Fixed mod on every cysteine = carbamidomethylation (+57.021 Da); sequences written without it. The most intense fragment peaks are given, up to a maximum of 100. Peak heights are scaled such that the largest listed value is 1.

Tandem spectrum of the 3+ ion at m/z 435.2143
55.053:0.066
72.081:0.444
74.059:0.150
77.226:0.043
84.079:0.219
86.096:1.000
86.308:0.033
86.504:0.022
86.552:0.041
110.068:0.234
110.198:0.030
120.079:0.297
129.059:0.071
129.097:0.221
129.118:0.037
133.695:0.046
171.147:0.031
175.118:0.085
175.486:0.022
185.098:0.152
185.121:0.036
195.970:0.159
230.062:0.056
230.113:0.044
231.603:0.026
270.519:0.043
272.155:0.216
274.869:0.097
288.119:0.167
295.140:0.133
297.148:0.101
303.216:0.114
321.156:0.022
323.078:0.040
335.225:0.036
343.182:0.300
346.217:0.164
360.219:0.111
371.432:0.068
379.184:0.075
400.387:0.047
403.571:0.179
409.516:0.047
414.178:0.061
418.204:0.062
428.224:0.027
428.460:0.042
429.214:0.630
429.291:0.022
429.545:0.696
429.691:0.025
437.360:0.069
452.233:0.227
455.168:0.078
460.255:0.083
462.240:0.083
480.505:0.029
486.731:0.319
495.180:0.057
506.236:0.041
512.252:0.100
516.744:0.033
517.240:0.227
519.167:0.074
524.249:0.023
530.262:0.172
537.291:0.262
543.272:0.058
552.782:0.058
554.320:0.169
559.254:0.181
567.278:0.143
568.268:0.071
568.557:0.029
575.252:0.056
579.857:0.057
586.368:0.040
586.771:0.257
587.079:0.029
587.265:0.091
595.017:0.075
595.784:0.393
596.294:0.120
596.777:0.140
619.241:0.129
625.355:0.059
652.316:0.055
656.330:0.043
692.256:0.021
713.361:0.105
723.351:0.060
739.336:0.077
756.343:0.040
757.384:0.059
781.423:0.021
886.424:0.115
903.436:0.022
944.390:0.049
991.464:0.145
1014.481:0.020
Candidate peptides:
1. LGTEFSDHAK(+43.01)R, probable
Mods: carbamylation on K10
Molecular formula: C55H86N18O19
Calculated monoisotopic mass: 1302.6317 Da
Precursor mass error: -8.1 ppm
Cleavages seen: 7 of 10
Protein: Glutamyl-tRNA(Gln) amidotransferase subunit E (gatE, I3R8K8)
Labelled peaks: 86.096 = imm. L/I, 429.545 = prec-NH3+++, 429.214 = prec-H2O+++, 595.784 = y10++, 120.079 = imm. F, 537.291 = y4-NH3, 586.771 = y10-H2O++, 452.233 = y7++, 530.262 = b5-H2O, 554.320 = y4, 288.119 = internal GTE, 346.217 = y2, 74.059 = imm. T, 567.278 = y9++, 886.424 = y7-NH3, 587.265 = y10-NH3++, 175.118 = y1, 739.336 = y6-NH3, 652.316 = y5-NH3, 516.744 = y8++, 903.436 = y7, 1014.481 = y8-H2O

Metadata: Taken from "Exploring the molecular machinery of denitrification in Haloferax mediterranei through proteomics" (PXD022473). Taxon: Haloferax mediterranei ATCC 33500. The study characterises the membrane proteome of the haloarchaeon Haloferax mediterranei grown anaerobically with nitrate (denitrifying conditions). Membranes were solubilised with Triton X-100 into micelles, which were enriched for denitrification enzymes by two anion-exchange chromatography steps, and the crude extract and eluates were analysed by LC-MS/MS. Experimental condition: strain: R-4 (ATCC 33500); material: membrane fraction (detergent micelles); genotype: wild type; treatment: anaerobic with 50 mM nitrate (denitrifying); time: 6 days anaerobic incubation; medium: 20% salt water with 0.5% yeast extract; extract: Triton X-100 solubilised membrane proteins; method: reversed-phase peptide LC, positive ESI QTOF, Auto MS/MS. Enzymatic digestion was performed using trypsin. Method used for fragmentation: CID.